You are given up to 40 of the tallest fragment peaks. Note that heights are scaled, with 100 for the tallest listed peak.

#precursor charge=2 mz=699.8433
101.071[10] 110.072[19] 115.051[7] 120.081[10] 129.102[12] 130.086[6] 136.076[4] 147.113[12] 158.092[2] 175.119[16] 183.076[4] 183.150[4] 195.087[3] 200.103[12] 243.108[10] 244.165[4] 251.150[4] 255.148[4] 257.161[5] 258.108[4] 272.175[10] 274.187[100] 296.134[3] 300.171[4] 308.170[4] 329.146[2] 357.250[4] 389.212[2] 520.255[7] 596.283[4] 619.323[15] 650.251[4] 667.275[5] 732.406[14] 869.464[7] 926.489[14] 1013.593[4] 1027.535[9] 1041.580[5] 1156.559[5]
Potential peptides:
#1 (+43.01)-AQETGHLVMDVR | secure
Elemental formula: C57H95N19O20S; Protein: LIM domain only protein 7 (LMO7, Q8WWI1); Position in protein: 1111-1122; Precursor neutral mass: 1397.672 Da; Order not shown by the fragments: none
Marked peaks: y2 = 274.187 | imm(H) = 110.072 | y1 = 175.119 | y5 = 619.323 | y6 = 732.406 | y8 = 926.489 | imm(Q) = 101.071 | b2 = 243.108 | y9 = 1027.535 | y7 = 869.464 | b1 = 115.051 | y4 = 520.255 | y2-NH3 = 257.161 | b6 = 667.275 | internal-QE = 258.108 | internal-HL = 251.150 | b6-NH3 = 650.251 | internal-GHL = 308.170 | internal-GH = 195.087 | internal-TGH = 296.134 | y1-NH3 = 158.092 | y3 = 389.212

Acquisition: Source organism: Homo sapiens. Recorded for this sample: material: lung tissue; clinical group: adjacent non-tumor lung; method: label-free LC-MS/MS, Q Exactive, basic reversed-phase fractionation; fraction: bRPLC fraction 06. Digested with trypsin. For these spectra the fragmentation method was HCD.